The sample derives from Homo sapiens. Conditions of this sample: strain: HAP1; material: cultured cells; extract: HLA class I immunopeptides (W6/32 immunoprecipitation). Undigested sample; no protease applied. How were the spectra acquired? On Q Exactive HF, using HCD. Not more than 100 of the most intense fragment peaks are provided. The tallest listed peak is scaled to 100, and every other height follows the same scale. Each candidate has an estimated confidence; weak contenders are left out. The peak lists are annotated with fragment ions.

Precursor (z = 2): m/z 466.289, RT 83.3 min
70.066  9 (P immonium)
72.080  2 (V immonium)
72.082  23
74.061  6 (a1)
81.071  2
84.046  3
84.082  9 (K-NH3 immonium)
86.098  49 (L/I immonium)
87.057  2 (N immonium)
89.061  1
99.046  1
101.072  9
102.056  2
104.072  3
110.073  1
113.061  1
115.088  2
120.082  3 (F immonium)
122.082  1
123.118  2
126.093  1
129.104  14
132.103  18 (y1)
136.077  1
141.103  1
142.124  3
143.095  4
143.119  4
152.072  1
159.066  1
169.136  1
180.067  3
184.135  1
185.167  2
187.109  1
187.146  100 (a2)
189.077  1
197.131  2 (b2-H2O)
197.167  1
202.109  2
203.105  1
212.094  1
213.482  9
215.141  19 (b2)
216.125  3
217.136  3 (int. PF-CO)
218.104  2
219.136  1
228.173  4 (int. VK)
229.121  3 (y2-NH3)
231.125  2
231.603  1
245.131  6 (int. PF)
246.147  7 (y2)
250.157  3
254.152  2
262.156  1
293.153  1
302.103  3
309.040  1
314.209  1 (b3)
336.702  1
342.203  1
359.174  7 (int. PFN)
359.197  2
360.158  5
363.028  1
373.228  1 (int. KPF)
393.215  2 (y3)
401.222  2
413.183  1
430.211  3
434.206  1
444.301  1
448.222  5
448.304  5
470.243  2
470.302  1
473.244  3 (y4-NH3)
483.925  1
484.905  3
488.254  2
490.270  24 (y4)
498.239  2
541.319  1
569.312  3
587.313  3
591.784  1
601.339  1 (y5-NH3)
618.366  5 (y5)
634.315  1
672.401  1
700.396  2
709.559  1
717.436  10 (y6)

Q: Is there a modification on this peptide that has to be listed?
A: Negative.

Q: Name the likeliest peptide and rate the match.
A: TIVKPFNL (very strong)

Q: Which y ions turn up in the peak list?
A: y1, y2, y3, y4, y5 and y6.

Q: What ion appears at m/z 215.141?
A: The annotation at m/z 215.141 is b2, which stands for the first 2 residues (TI), charge 1+.

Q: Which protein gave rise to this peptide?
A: Targeting protein for Xklp2 (TPX2, Q9ULW0), residues 302 to 309.